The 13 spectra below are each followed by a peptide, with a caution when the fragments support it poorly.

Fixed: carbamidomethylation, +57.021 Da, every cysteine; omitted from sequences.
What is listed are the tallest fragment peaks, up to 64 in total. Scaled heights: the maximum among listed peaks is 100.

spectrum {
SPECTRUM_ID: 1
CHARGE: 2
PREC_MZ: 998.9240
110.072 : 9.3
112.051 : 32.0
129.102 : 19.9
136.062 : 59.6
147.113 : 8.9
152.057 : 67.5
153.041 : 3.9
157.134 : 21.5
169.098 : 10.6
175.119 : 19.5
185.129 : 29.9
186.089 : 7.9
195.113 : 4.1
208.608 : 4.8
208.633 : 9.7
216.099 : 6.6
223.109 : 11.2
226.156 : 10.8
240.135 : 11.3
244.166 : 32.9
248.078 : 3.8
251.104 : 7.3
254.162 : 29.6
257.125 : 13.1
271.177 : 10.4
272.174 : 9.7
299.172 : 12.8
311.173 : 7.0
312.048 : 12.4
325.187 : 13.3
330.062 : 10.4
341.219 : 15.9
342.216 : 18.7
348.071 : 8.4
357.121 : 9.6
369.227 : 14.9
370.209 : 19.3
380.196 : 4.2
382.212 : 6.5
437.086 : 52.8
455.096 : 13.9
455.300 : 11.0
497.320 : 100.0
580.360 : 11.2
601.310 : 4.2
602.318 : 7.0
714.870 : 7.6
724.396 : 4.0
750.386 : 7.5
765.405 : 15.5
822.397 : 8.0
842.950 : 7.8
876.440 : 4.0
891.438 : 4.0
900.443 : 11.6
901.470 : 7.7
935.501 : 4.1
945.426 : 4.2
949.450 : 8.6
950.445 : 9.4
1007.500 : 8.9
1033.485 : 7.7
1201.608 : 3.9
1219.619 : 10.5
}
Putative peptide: SYVSEGT[Phospho]ADNQPNHELR
Reliability: low
Competing matches: SYVS[Phospho]EGTADNQPNHELR - very low; S[Phospho]YVSEGTADNQPNHELR - very low
Measured neutral mass: 1995.833 Da
Annotation (first sequence): 175.12 is y1, 765.41 is y6, 223.11 is a2, 271.18 is y2-NH3, 110.07 is imm H, 1007.50 is y8, 251.10 is b2, 876.44 is y7-NH3

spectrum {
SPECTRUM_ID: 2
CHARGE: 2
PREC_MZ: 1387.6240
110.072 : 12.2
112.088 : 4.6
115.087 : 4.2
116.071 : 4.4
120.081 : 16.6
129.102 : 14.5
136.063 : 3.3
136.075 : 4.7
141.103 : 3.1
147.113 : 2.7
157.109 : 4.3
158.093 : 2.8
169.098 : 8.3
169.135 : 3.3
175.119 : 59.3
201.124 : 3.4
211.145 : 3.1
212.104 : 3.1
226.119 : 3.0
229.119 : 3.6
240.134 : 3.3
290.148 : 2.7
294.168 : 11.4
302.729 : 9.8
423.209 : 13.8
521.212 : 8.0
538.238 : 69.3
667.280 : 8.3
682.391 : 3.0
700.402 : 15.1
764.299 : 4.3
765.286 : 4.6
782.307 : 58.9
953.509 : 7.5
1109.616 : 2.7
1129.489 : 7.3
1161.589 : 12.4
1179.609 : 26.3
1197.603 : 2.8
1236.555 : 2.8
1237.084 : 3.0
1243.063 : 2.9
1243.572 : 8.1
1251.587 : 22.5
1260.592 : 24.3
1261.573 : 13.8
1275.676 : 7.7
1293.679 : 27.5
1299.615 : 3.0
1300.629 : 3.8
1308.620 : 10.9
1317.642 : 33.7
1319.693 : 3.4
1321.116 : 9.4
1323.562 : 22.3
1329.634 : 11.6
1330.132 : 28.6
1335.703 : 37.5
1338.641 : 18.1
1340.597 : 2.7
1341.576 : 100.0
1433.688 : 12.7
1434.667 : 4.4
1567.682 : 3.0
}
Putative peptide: RHEDEDLAYPDPERPSS[Phospho]PSLLDR
Reliability: fairly high
Competing matches: RHEDEDLAYPDPERPS[Phospho]SPSLLDR - very low
Theoretical neutral mass: 2773.2345 Da; Cleavages seen: 11 of 22; Measured neutral mass: 2773.233 Da
Annotation (first sequence): 1341.58 is b11, 538.24 is b4, 175.12 is y1, 782.31 is b6, 1335.70 is y12-H3PO4, 1260.59 is y22-H3PO4++, 1251.59 is b22-H3PO4++, 1323.56 is b11-H2O, 1338.64 is parent-H3PO4++, 700.40 is y6, 423.21 is b3, 1433.69 is y12, 110.07 is imm H, 294.17 is b2, 667.28 is b5, 1243.57 is b21++ 13C, 521.21 is b4-NH3, 953.51 is y9-H3PO4, 1129.49 is b9, 136.08 is imm Y, 112.09 is imm R-NH3, 765.29 is b6-NH3, 157.11 is y1-H2O, 764.30 is b6-H2O, 229.12 is int(DL), 201.12 is int(SL), 1567.68 is b13, 682.39 is y6-H2O, 1243.06 is b21++, 158.09 is y1-NH3, 1109.62 is y10-H3PO4, 290.15 is y2

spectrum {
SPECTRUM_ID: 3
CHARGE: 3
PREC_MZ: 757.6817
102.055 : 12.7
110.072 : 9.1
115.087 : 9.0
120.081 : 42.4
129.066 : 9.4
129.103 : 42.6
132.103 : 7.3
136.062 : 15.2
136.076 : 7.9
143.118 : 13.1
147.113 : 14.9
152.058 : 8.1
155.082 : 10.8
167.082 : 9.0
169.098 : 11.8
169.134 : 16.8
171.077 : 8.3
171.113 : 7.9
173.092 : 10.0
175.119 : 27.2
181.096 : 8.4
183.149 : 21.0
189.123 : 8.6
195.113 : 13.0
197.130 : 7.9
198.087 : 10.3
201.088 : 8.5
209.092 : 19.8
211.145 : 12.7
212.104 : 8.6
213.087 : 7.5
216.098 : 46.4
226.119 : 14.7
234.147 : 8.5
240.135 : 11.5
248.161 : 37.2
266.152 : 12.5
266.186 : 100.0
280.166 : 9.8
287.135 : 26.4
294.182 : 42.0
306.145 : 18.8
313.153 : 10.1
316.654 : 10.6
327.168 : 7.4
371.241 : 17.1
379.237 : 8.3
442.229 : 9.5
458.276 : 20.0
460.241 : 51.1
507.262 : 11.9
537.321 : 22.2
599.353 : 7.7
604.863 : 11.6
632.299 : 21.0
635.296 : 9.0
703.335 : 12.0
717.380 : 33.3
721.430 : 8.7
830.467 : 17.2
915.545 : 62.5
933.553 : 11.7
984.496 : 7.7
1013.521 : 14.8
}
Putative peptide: TNAANS[Phospho]PSVAAS[Phospho]PLLGSLPDTK
Reliability: medium
Competing matches: TNAANSPS[Phospho]VAAS[Phospho]PLLGSLPDTK - very low
Measured neutral mass: 2270.023 Da
Annotation (first sequence): 460.24 is y4, 216.10 is b2, 129.10 is y1-H2O, 248.16 is y2, 717.38 is y7, 287.14 is b3, 830.47 is y8, 147.11 is y1, 198.09 is b2-H2O, 173.09 is y3-H2O++, 442.23 is y4-H2O

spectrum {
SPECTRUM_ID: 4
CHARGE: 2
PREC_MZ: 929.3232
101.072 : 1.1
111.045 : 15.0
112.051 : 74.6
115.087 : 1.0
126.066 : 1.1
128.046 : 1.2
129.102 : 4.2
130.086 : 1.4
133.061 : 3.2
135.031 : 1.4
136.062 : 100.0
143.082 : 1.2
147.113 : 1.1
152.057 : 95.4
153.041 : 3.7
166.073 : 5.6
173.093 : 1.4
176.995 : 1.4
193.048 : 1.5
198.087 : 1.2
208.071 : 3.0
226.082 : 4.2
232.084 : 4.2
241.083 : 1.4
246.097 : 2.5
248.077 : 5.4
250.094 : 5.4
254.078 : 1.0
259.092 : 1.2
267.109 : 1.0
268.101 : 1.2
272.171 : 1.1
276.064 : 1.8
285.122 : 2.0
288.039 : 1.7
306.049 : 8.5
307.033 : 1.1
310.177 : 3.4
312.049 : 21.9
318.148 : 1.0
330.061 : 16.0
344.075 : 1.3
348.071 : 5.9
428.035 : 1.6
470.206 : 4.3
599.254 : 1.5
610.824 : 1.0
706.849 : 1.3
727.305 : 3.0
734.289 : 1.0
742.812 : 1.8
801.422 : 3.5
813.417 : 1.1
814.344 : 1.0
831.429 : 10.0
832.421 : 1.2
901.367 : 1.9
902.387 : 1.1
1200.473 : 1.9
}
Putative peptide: DCSQS[Phospho]GGGQSSGAECYK
Reliability: medium
Competing matches: DCS[Phospho]QSGGGQSSGAECYK - very low
Measured neutral mass: 1856.632 Da
Annotation (first sequence): 470.21 is y3, 129.10 is y1-H2O, 310.18 is y2, 727.31 is y6, 901.37 is y8, 1200.47 is y12, 742.81 is y15-H3PO4++, 276.06 is b2, 599.25 is y4, 130.09 is y1-NH3, 147.11 is y1, 101.07 is imm Q, 814.34 is y7

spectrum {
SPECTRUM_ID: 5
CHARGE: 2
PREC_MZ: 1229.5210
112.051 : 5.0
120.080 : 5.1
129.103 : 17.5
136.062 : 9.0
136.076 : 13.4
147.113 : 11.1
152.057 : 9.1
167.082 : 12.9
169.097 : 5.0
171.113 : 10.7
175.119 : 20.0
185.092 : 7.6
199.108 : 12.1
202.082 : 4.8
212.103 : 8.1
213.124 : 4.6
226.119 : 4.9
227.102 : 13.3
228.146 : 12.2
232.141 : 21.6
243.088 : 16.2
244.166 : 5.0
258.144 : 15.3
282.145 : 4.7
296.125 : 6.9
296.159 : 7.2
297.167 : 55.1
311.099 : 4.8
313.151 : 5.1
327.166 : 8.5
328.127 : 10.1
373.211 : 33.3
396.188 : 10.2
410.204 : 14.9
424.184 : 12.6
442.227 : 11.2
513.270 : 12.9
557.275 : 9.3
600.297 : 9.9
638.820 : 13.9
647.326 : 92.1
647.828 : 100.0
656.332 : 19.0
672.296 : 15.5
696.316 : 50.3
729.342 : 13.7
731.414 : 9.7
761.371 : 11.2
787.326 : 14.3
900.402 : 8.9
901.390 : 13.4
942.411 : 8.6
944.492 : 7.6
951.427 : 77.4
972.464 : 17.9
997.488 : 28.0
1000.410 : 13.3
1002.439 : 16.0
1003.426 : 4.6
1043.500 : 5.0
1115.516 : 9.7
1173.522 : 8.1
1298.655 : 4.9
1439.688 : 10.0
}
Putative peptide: SGLSNPPTNFDDITGDESAS[Phospho]PEK
Reliability: high
Competing matches: none
Theoretical neutral mass: 2457.0221 Da; Cleavages seen: 4 of 22; Measured neutral mass: 2457.027 Da
Annotation: 951.43 is y18-H3PO4++, 373.21 is y3, 997.49 is b10-H2O, 129.10 is y1-H2O, 1002.44 is y10-H3PO4, 672.30 is int(PPTNFD), 258.14 is b3, 410.20 is int(NPPT), 729.34 is y7-H3PO4, 901.39 is y9-H3PO4, 1000.41 is y18++, 513.27 is y5-H3PO4, 442.23 is y4-H3PO4, 147.11 is y1, 396.19 is int(SNPP), 600.30 is y6-H3PO4, 1115.52 is y11-H3PO4, 557.28 is int(PPTNF), 327.17 is b4-H2O, 296.16 is int(PPT), 313.15 is int(PTN), 120.08 is imm F

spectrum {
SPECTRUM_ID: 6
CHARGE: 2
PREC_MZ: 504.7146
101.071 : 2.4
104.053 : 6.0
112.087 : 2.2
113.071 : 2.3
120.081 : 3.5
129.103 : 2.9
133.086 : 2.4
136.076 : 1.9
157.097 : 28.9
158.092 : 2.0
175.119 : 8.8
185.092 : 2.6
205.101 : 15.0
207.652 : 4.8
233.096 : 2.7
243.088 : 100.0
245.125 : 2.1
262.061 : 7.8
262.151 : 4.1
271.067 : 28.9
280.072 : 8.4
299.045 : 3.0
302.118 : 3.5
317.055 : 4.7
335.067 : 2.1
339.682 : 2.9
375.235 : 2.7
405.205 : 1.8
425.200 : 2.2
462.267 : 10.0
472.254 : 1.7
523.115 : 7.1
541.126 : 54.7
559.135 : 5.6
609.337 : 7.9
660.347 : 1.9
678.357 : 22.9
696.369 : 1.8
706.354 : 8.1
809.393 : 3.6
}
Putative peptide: TMS[Phospho]FSLSR
Reliability: high
Competing matches: none
Theoretical neutral mass: 1007.4147 Da; Cleavages seen: 6 of 7; Measured neutral mass: 1007.415 Da
Annotation: 678.36 is y6-H3PO4, 205.10 is a2, 462.27 is y4, 175.12 is y1, 609.34 is y5, 104.05 is imm M, 262.15 is y2, 809.39 is y7-H3PO4, 302.12 is b3-H3PO4, 120.08 is imm F, 339.68 is y6-H3PO4++, 375.24 is y3, 233.10 is b2, 112.09 is imm R-NH3, 245.13 is y2-NH3, 158.09 is y1-NH3, 405.21 is y7-H3PO4++

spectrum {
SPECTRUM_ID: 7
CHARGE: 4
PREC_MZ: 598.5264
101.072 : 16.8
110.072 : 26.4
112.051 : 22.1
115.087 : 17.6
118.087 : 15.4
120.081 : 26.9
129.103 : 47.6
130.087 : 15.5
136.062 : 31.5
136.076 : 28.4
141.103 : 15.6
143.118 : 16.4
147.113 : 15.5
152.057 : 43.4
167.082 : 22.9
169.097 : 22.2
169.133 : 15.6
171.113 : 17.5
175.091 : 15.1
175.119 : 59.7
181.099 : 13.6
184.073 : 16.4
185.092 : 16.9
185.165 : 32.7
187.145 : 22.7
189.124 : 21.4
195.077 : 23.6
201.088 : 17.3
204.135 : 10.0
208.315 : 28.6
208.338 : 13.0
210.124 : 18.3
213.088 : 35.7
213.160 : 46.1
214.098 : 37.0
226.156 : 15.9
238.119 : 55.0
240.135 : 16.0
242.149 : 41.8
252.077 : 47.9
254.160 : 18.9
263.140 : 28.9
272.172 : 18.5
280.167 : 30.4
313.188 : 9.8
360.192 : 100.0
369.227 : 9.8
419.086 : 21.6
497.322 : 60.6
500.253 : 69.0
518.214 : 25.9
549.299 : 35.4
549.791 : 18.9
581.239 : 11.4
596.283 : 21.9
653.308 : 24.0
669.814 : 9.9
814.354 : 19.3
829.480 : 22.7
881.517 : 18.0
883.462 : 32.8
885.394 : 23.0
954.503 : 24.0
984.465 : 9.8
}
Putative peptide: [Acetyl]-ST[Phospho]IMASSPTHT[Phospho]PPPSTVPRPK
Reliability: very low
Competing matches: [Acetyl]-ST[Phospho]IMASS[Phospho]PTHTPPPSTVPRPK - very low; [Acetyl]-STIMASS[Phospho]PTHT[Phospho]PPPSTVPRPK - very low; [Acetyl]-S[Phospho]TIMASS[Phospho]PTHTPPPSTVPRPK - very low
Measured neutral mass: 2390.076 Da
Annotation (first sequence): 497.32 is y4, 129.10 is y1-H2O, 213.09 is b2-H3PO4, 110.07 is imm H, 881.52 is y8, 226.16 is y2-H2O, 130.09 is y1-NH3, 147.11 is y1, 984.47 is y18++

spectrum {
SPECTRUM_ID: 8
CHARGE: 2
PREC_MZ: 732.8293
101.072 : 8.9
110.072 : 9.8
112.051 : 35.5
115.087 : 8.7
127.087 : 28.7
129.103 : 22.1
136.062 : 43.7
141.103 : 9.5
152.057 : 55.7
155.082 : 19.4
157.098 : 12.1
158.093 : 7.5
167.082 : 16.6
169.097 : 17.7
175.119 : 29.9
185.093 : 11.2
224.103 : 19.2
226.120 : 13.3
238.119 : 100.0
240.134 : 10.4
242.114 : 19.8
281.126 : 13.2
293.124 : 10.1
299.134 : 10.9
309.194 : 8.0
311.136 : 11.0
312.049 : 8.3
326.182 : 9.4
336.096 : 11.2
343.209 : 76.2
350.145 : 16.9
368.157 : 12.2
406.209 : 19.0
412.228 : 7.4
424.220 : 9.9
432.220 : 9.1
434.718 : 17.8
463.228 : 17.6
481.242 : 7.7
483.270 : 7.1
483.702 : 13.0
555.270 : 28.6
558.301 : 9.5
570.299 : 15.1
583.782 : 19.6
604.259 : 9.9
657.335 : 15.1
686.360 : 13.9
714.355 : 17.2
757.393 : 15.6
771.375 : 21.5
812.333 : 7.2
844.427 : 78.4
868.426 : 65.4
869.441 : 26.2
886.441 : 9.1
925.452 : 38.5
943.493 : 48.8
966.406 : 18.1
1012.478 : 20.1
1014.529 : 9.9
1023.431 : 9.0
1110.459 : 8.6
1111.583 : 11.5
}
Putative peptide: LSGPSGPGGSSAS[Phospho]PAR
Reliability: high
Competing matches: none
Theoretical neutral mass: 1463.6406 Da; Cleavages seen: 7 of 15; Measured neutral mass: 1463.644 Da
Annotation: 343.21 is y3, 868.43 is y10-H3PO4, 925.45 is y11-H3PO4, 175.12 is y1, 555.27 is y13-H3PO4++, 771.38 is y9-H3PO4, 1012.48 is y12-H3PO4, 242.11 is int(SGP), 583.78 is y14-H3PO4++, 224.10 is int(SGP-H2O), 966.41 is y10, 434.72 is y10-H3PO4++, 463.23 is y11-H3PO4++, 714.36 is y8-H3PO4, 570.30 is y6-H3PO4, 657.34 is y7-H3PO4, 483.70 is y10++, 336.10 is int(AS[Phospho]P), 299.13 is int(GPSG), 240.13 is b3-H2O, 604.26 is y13++, 424.22 is b5-H2O, 326.18 is y3-NH3, 1023.43 is y11, 1110.46 is y12, 481.24 is b6-H2O, 158.09 is y1-NH3, 412.23 is y4-H3PO4, 812.33 is y8, 483.27 is y5-H3PO4

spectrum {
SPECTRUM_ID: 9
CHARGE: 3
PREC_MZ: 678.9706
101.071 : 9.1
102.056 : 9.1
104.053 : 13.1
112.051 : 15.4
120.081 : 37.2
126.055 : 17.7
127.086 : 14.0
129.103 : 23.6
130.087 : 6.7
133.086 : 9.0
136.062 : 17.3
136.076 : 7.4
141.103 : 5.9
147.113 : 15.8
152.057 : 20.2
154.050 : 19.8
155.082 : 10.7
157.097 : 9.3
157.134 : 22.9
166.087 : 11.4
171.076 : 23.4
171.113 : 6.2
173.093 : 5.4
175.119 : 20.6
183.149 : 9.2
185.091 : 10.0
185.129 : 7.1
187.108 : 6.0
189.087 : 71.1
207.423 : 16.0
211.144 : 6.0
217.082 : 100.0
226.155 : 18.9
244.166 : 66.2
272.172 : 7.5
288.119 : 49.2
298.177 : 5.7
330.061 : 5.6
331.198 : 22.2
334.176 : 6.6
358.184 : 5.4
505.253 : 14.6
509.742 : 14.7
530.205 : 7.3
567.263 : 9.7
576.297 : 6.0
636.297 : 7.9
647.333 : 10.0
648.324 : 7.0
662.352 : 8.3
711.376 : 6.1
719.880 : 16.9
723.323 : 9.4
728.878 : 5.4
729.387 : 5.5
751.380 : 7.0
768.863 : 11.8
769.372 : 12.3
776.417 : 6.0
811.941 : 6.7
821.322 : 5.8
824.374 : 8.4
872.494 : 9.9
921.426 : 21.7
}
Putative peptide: SEAIAS[Phospho]SRNS[Phospho]PLSMLSPK
Reliability: low
Competing matches: SEAIASS[Phospho]RNS[Phospho]PLSMLSPK - very low
Measured neutral mass: 2033.890 Da
Annotation (first sequence): 217.08 is b2, 189.09 is a2, 244.17 is y2, 288.12 is b3, 129.10 is y1-H2O, 331.20 is y3, 226.16 is y2-H2O, 147.11 is y1, 104.05 is imm M, 768.86 is y14-H3PO4++, 872.49 is y8, 157.10 is y3-H2O++, 102.06 is imm E, 662.35 is y6, 130.09 is y1-NH3, 298.18 is int(PLS), 358.18 is int(SRN)

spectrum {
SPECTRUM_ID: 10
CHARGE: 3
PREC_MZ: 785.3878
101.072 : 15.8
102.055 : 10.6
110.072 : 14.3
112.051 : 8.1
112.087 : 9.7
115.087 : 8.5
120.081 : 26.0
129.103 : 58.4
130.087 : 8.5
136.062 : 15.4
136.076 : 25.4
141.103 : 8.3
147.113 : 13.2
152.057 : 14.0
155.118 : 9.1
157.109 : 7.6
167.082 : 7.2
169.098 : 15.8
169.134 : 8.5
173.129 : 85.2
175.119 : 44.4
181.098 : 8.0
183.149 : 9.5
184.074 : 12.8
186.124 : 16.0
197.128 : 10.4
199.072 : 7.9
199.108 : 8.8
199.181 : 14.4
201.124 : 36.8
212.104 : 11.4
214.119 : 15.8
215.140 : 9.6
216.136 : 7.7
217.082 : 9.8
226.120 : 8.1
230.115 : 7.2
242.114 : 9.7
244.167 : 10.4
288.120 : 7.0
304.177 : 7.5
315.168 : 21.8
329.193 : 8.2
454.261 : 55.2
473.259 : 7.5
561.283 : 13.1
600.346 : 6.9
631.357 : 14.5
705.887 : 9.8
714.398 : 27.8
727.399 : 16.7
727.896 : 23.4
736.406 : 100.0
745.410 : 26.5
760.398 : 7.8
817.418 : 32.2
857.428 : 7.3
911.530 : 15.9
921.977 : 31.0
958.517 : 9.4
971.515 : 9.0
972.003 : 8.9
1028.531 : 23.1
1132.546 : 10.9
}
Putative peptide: TVNVGS[Phospho]GRISGDVSKGEGASAGLR
Reliability: low
Competing matches: TVNVGSGRIS[Phospho]GDVSKGEGASAGLR - low; TVNVGSGRISGDVS[Phospho]KGEGASAGLR - very low
Measured neutral mass: 2353.142 Da
Annotation (first sequence): 173.13 is a2, 175.12 is y1, 201.12 is b2, 817.42 is y9, 921.98 is y20-H3PO4++, 1028.53 is y22-H3PO4++, 315.17 is b3, 631.36 is y7, 212.10 is int(ASA-H2O), 102.06 is imm E, 112.09 is imm R-NH3, 971.52 is y21-H3PO4++, 760.40 is y8, 157.11 is y1-H2O, 473.26 is y10++, 230.12 is int(ASA)

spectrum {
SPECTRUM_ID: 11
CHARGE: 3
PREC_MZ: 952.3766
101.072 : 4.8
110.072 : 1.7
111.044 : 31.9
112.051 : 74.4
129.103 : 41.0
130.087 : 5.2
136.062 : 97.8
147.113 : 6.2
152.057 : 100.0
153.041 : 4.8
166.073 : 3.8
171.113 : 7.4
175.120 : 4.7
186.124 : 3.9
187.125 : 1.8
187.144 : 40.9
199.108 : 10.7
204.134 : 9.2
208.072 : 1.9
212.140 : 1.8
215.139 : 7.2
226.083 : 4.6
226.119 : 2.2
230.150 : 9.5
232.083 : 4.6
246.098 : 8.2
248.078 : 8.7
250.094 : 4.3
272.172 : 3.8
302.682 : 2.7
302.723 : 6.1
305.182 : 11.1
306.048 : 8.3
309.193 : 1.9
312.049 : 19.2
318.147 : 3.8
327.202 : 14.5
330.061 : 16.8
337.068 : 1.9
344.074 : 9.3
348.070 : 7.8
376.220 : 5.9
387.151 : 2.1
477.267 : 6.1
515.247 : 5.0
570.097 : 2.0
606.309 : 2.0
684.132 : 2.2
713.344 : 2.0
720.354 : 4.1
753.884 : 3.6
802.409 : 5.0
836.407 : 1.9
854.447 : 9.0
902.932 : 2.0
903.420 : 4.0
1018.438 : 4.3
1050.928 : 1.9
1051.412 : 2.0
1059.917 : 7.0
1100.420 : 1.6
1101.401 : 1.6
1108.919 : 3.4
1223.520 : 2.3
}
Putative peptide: TLPTKPSSDKGDDS[Phospho]DDNS[Phospho]DNETATGK
Reliability: very low
Competing matches: TLPTKPS[Phospho]SDKGDDSDDNS[Phospho]DNETATGK - very low; TLPT[Phospho]KPSSDKGDDSDDNS[Phospho]DNETATGK - very low; TLPTKPSS[Phospho]DKGDDSDDNS[Phospho]DNETATGK - very low
Measured neutral mass: 2854.108 Da
Annotation (first sequence): 129.10 is y1-H2O, 187.14 is a2, 305.18 is y3, 204.13 is y2, 215.14 is b2, 147.11 is y1, 477.27 is y5, 376.22 is y4, 130.09 is y1-NH3, 1018.44 is y10-H3PO4, 720.35 is y7, 186.12 is y2-H2O, 1108.92 is y21-H3PO4++, 606.31 is y6

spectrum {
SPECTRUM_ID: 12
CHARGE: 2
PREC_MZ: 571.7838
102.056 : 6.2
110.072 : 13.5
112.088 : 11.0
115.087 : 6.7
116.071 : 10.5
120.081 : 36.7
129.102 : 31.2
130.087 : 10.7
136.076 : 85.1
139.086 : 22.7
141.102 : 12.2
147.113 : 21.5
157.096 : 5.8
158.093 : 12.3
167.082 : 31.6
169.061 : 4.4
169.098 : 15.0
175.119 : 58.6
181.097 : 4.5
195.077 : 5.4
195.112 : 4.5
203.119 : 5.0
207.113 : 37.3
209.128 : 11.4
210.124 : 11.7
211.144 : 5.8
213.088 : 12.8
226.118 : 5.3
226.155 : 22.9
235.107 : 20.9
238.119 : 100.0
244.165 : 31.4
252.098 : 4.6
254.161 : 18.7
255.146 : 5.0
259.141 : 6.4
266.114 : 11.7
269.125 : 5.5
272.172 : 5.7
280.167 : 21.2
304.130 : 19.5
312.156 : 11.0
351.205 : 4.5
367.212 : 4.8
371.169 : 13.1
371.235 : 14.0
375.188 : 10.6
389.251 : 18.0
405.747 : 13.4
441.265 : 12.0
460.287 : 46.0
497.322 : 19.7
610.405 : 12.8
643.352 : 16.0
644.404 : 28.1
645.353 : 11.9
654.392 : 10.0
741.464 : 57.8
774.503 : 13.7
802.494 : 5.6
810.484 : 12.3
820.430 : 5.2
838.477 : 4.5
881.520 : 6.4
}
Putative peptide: YAS[Phospho]PALALTR
Reliability: high
Competing matches: none
Theoretical neutral mass: 1141.5533 Da; Cleavages seen: 6 of 9; Measured neutral mass: 1141.553 Da
Annotation: 136.08 is imm Y, 175.12 is y1, 741.46 is y7, 460.29 is y4, 207.11 is a2, 644.40 is y6, 235.11 is b2, 304.13 is b3-H3PO4, 389.25 is y3, 371.24 is y7++, 405.75 is y8-H3PO4++, 158.09 is y1-NH3, 810.48 is y8-H3PO4, 441.27 is y9-H3PO4++, 112.09 is imm R-NH3, 259.14 is y2-NH3, 881.52 is y9-H3PO4

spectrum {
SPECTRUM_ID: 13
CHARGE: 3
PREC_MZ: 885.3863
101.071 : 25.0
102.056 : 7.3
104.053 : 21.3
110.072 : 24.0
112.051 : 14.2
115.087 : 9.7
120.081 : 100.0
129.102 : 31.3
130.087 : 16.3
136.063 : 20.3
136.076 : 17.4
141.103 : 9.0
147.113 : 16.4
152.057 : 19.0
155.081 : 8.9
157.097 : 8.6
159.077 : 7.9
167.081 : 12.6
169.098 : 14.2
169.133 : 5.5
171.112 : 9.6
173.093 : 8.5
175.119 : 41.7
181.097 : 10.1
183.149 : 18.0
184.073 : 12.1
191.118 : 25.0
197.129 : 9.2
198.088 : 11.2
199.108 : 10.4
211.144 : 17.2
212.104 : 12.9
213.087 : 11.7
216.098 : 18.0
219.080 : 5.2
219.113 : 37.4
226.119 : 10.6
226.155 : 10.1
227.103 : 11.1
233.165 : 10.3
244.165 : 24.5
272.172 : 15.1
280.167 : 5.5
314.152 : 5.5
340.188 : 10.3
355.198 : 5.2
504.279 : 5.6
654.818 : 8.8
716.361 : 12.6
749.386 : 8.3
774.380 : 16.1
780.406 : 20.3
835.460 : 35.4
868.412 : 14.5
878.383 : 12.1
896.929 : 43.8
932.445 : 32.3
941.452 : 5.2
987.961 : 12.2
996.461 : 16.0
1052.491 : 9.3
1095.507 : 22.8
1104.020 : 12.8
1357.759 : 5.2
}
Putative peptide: FAMSQQAGGMGS[Phospho]LGRPGAMGTMAFGR
Reliability: fairly high
Competing matches: none
Theoretical neutral mass: 2653.1423 Da; Cleavages seen: 5 of 25; Measured neutral mass: 2653.137 Da
Annotation: 120.08 is imm F, 896.93 is y19-H3PO4++, 175.12 is y1, 219.11 is b2, 932.45 is y20-H3PO4++, 191.12 is a2, 101.07 is imm Q, 1095.51 is y11, 104.05 is imm M, 774.38 is y16-H3PO4++, 868.41 is y18-H3PO4++, 1104.02 is y23-H3PO4++, 878.38 is b9, 226.12 is int(PGA), 654.82 is y13++

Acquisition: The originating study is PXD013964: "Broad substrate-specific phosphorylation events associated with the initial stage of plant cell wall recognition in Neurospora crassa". Derived from Neurospora crassa. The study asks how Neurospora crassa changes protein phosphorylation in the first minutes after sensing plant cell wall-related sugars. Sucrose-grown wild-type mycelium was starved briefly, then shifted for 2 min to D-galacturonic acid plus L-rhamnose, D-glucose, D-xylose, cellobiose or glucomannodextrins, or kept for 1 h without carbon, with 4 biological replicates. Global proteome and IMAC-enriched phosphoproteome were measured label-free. The digesting enzyme was trypsin. What were the spectra measured on? Q Exactive.